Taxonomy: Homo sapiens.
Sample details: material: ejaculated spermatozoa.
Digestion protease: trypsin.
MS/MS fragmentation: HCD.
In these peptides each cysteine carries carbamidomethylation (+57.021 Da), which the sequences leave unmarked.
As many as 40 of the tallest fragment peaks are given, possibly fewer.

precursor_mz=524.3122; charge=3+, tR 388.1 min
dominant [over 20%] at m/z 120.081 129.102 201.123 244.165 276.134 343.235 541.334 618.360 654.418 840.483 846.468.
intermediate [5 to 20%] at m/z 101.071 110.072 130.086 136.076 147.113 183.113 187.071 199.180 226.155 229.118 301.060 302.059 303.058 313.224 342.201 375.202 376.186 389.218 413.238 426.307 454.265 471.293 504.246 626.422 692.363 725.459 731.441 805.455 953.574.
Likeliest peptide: KALLDIADLFQVPK
Confidence in the match: 0.99
Could also be: none found
Modified residues: none | Molecular formula: C74H123N17O20 | Precursor neutral mass: 1569.915 Da | Order not fixed by the main ion series: K1-L3
Labelled peaks:
147.11 → y1
244.17 → y2
343.24 → y3
471.29 → y4
618.36 → y5
731.44 → y6
846.47 → y7
313.22 → b3
426.31 → b4
541.33 → b5
654.42 → b6
725.46 → b7
840.48 → b8
953.57 → b9
129.10 → y1-18
130.09 → y1-17
226.16 → y2-18
454.27 → y4-17
183.11 → b2-17
626.42 → a6
187.07 → internal AD
201.12 → internal LD-28
229.12 → internal LD
276.13 → internal FQ
342.20 → internal LLD
375.20 → internal FQV
376.19 → internal DLF
389.22 → internal LFQ
413.24 → internal ALLD
504.25 → internal DLFQ
101.07 → Q immonium
120.08 → F immonium